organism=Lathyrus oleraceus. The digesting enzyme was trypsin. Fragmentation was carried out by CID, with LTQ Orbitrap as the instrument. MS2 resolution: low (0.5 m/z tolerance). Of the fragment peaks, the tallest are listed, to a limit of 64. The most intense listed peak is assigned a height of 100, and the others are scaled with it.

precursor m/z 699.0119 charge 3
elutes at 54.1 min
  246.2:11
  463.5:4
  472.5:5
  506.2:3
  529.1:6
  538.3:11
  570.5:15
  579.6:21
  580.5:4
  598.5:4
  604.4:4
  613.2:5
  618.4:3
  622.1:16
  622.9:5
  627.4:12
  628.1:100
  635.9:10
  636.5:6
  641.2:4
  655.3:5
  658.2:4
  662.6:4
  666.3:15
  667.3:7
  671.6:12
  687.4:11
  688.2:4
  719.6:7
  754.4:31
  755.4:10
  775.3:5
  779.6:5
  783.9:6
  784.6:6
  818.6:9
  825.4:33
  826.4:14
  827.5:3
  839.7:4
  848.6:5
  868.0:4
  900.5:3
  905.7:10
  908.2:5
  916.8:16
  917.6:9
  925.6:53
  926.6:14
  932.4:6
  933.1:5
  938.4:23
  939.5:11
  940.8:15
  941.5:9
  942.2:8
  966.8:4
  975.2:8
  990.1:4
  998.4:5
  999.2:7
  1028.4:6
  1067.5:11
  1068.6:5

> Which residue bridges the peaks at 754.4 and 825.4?
The difference is 71.0, which corresponds to alanine (A), residue mass 71.0.

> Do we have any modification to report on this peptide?
No, none to report.

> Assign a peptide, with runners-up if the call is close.
- VDANEEKNKELASEYEVK | firm

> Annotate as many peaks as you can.
y16+++ = 628.1 | b16++ = 925.6 | y7 = 825.4 | y6 = 754.4 | y8 = 938.4 | b10++ = 579.6 | y17+++ = 666.3 | y16++ = 940.8 | y7 iso1 = 826.4 | b12++ = 671.6 | y4 = 538.3 | y8 iso1 = 939.5 | y2 = 246.2 | y9 = 1067.5 | y6 iso1 = 755.4 | y15++ = 905.7 | b11++ = 635.9 | b17++ = 975.2 | y13++ = 783.9 | y9 iso1 = 1068.6 | y14++ = 848.6 | y17++ = 998.4 | y11++ = 655.3 | b14++ = 779.6 | b6 = 658.2 | b6-NH3 = 641.2 | b8 = 900.5

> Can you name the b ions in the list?
b6, b8, b10, b11, b12, b14, b16 and b17.

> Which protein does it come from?
Protein disulfide-isomerase (KIW84_052612, A0A9D4WP68, Pisum sativum), residues 89 to 106.

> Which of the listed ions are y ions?
y2, y4, y6, y7, y8, y9, y11, y13, y14, y15, y16 and y17.

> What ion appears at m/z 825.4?
The peak at m/z 825.4 is the ion y7, which here means the last 7 residues (ASEYEVK), charge 1+.